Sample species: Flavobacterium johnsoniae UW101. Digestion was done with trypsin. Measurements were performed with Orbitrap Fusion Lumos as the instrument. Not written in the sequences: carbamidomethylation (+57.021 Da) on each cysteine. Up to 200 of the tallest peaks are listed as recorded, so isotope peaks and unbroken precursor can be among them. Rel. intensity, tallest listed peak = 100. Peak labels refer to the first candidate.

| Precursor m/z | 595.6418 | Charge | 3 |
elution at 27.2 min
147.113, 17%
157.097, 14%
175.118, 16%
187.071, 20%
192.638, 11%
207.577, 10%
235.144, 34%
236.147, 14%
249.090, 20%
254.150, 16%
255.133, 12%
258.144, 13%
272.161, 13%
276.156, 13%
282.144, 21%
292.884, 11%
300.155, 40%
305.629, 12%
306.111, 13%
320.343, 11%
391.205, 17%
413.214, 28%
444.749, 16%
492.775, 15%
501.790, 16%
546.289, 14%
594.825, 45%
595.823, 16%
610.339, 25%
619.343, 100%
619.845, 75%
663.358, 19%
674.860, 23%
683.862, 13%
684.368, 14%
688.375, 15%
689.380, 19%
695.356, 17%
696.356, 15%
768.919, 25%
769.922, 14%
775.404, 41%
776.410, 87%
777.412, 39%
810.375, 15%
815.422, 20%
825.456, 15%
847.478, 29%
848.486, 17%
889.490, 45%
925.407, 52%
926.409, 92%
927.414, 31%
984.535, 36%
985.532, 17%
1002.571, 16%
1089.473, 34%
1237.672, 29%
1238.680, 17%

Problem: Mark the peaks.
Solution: 147.11 [y1 +K], 276.16 [y2 +E], 413.21 [y3 +H], 663.36 [y5 +HI], 847.48 [y7 +AI], 984.54 [y8 +H], 492.78 [y8(2+)], 1237.67 [y11 +PGV], 619.34 [y11(2+)], 683.86 [y12(2+) +E], 768.92 [y14(2+) +GL], 249.09 [b2 +M[+15.9949]T], 306.11 [b3 +G], 258.14 [y2-18], 610.34 [y11-18(2+)], 674.86 [y12-18(2+)], 254.15 [int. PGV], 272.16 [int. TGL], 282.14 [int. GLE-18], 300.16 [int. GLE], 391.21 [int. PGVH], 619.85 [y11(2+) iso1], 684.37 [y12(2+) iso1], 848.49 [y7 iso1], 985.53 [y8 iso1], 1238.68 [y11 iso1]

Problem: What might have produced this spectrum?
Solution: M[+15.9949]TGLEPGVHAIHIHEK
Conf.: 99%

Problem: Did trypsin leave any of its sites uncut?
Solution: Zero.

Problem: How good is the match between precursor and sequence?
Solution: By calculation the m/z is 595.6419, which means an error of -0.2 ppm.

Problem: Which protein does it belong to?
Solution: Superoxide dismutase [Cu-Zn] (Fjoh_4761, A5FAL1), residues 65 to 80.

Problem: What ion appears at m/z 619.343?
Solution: The signal at m/z 619.343 corresponds to y11(2+), namely the last 11 residues (PGVHAIHIHEK), charge 2+.